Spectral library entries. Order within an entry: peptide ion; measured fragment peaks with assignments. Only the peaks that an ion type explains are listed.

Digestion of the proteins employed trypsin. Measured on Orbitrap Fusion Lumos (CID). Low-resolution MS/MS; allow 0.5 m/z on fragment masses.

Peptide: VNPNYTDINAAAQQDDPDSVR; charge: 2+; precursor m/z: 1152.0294
1045.3   1000 = y19++
1386.6   270 = y13
573.0   252 = y5
1130.5   169 = y10
1201.4   151 = y11
1036.7   148 = y19-H2O++
1059.3   142 = y9
1730.6   125 = b16
1272.5   124 = y12
1499.6   111 = y14
1715.7   106 = y16
931.1   96 = y8
1614.6   81 = y15
688.0   75 = y6
1102.3   73 = b10
917.3   68 = b8
1372.6   60 = b13
803.1   56 = y7
1173.5   54 = b11
1878.8   54 = y17
1085.2   54 = b10-NH3
1244.5   48 = b12
1031.2   41 = b9
1227.3   33 = b12-NH3
1014.3   27 = b9-NH3
1042.3   25 = y9-NH3
1156.4   23 = b11-NH3
361.3   20 = y3
1716.8   18 = y16 M+1
1731.6   17 = b16 M+1
574.1   15 = y5 M+1
Estimated probability: 99%

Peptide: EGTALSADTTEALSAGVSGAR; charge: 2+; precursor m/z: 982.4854
704.1   1000 = y8
546.2   329 = y6
888.3   327 = y10
1492.7   306 = y16
817.2   289 = y9
617.1   272 = y7
1334.6   234 = y14
471.1   218 = y5-H2O
1242.5   192 = b13-H2O
1405.5   191 = y15
918.3   187 = y20++
1118.4   173 = y12
390.1   156 = y4
1260.6   156 = b13
705.0   145 = y8 M+1
1129.2   142 = b12-H2O
1017.4   137 = y11
1147.4   108 = b12
541.1   89 = b6-H2O
686.2   87 = y8-H2O
727.1   80 = b8-H2O
929.4   79 = b10-H2O
973.3   78 = precursor-H2O++
Estimated probability: 99%

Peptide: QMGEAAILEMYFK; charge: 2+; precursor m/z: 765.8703
756.7   1000 = precursor-H2O++
830.1   903 = y6
570.9   628 = b6-NH3 or y4-NH3
943.3   456 = y7
684.1   381 = b7-NH3
717.0   328 = y5
1271.3   277 = y11
1014.2   271 = y8
797.2   187 = b8-NH3
457.1   173 = y3
588.0   169 = y4 or b6
500.0   152 = b5-NH3
701.1   148 = b7
685.2   108 = b7-NH3 M+1
944.4   95 = y7 M+1
Estimated probability: 99%

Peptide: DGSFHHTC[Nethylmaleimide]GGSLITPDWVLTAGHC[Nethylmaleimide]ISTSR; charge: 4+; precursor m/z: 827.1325
884.4   1000 = y15++
934.8   955 = y16++
991.4   847 = y17++
719.2   350 = b13++
662.5   333 = b12++
760.9   221 = b14-H2O++
606.2   219 = b11++
1048.1   81 = y18++
982.6   81 = y17-H2O++
791.4   56 = y6
Estimated probability: 99%

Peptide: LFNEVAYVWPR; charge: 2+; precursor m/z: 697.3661
458.1   1000 = y3
791.2   702 = y6
936.3   595 = b8
567.1   572 = y9++
720.1   530 = y5
1122.4   364 = b9
890.3   357 = y7
557.1   325 = y4
603.2   324 = b5
272.1   299 = y2
674.0   280 = b6
1133.4   268 = y9
820.1   158 = b7-NH3
504.1   100 = b4
657.1   95 = b6-NH3
459.2   83 = y3 M+1
261.1   82 = b2
918.2   67 = b8-H2O
575.1   66 = a5
Estimated probability: 99%